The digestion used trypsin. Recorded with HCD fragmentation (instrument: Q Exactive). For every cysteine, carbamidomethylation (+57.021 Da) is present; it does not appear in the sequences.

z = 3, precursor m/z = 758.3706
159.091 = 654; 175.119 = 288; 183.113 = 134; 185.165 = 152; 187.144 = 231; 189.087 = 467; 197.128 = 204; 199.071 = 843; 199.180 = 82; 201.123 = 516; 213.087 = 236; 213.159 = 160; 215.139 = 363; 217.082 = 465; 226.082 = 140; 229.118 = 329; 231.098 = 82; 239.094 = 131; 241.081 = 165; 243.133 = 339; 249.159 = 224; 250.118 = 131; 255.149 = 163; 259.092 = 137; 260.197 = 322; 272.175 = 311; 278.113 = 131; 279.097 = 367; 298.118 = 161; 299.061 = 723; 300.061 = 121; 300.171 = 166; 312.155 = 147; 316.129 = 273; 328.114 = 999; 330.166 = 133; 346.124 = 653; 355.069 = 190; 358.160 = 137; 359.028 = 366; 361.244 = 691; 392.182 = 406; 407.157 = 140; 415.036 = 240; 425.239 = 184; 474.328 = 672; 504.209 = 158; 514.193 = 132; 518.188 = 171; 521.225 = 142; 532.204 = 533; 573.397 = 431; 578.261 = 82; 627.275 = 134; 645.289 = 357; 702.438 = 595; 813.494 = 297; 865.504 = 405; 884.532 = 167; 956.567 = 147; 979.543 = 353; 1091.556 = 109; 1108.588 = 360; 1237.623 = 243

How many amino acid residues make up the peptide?
It contains 18 residues.

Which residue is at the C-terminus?
K, lysine.

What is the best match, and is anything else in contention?
DTEWLYDLEENYEVLTIK
How sure: 99%
Alternative assignments: none found

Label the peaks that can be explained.
328.114 (b3-H2O) | 199.071 (b2-H2O) | 361.244 (y3) | 474.328 (y4) | 159.091 (immonium W) | 346.124 (b3) | 702.438 (y6) | 532.204 (b4) | 201.123 (internal DL-CO) | 189.087 (a2) | 217.082 (b2) | 573.397 (y5) | 392.182 (internal LYD) | 865.504 (y7) | 279.097 (internal YD) | 215.139 (internal LT) | 1108.588 (y9) | 645.289 (b5) | 979.543 (y8) | 243.133 (internal LE) | 229.118 (internal DL) | 260.197 (y2) | 272.175 (internal WL-CO) | 316.129 (internal EW) | 1237.623 (y10) | 213.087 (internal TE-H2O) | 187.144 (internal LT-CO) | 197.128 (internal LT-H2O) | 300.171 (internal WL) | 241.081 (internal EE-H2O) | 298.118 (internal EW-H2O) | 213.159 (internal VL) | 504.209 (a4) | 185.165 (internal VL-CO) | 521.225 (internal YDLE) | 407.157 (internal ENY) | 259.092 (internal EE) | 358.160 (internal DLE) | 627.275 (b5-H2O) | 514.193 (b4-H2O) | 250.118 (internal NY-CO) | 278.113 (internal NY) | 1091.556 (y9-NH3) | 578.261 (internal WLYD) | 231.098 (internal TE)

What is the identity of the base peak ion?
Ion b3-H2O is the peak at m/z 328.114: the first 3 residues (DTE), charge 1+ after loss of water.

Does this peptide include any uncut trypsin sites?
Count: 0.

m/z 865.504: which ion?
What appears at m/z 865.504 is y7, namely the last 7 residues (YEVLTIK), charge 1+.

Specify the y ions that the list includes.
y2, y3, y4, y5, y6, y7, y8, y9 and y10.